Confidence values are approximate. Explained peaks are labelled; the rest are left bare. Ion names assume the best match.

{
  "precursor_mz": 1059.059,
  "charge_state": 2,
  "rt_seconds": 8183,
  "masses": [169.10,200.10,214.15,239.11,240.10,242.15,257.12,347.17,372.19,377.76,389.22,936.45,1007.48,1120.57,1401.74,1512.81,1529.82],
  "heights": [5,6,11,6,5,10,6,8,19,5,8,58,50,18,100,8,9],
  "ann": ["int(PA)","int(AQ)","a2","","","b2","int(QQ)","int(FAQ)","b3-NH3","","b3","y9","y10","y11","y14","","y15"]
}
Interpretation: QLFAQQPALIAPGGNAYTSR(me) (0.35); else another sequence or form (0.65)
Precursor neutral mass: 2116.103 Da

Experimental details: The protease used was trypsin. Spectrometer: Q Exactive.